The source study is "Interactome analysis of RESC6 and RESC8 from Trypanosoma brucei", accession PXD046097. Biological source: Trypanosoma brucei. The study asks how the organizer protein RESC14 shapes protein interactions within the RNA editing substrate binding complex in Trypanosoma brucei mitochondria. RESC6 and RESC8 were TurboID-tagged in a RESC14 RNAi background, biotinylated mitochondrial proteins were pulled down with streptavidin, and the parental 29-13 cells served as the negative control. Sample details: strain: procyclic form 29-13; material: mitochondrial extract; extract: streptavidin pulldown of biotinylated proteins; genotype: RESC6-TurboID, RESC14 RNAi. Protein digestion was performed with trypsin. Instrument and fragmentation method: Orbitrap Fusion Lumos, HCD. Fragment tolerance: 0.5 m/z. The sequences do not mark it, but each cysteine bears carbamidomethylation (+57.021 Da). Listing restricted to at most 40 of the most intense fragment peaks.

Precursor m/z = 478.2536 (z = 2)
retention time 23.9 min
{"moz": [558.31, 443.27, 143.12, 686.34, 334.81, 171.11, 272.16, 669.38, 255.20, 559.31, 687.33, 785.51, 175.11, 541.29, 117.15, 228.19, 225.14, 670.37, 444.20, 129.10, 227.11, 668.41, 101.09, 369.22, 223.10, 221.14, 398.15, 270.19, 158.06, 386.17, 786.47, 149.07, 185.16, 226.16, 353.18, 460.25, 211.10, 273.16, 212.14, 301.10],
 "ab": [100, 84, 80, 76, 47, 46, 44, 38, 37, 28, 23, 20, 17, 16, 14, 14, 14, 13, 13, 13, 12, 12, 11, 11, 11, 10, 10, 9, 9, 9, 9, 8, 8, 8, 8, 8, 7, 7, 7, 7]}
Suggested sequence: GLVQN[Deamidated]GNPR
ID confidence: 0.85
Modifications: deamidation on N5
Chemical formula: C39H66N14O14
Calculated monoisotopic mass: 954.4883 Da
Error: +4.6 ppm
Cleavages seen: 7 of 8
Protein's organism: Trypanosoma brucei
Observed mass: 954.493 Da
Order not fixed by the main ion series: G1-L2
Fragment ions: a2 at 143.12 | y1-NH3 at 158.06 | b2 at 171.11 | y1 at 175.11 | y2-NH3 at 255.20 | b3 at 270.19 | y2 at 272.16 | y3-NH3 at 369.22 | y3 at 386.17 | b4 at 398.15 | y4 at 443.27 | y4 isotope at 444.20 | y5-NH3 at 541.29 | y5 at 558.31 | y5 isotope at 559.31 | y6 at 686.34 | y6 isotope at 687.33 | y7 at 785.51 | y7 isotope at 786.47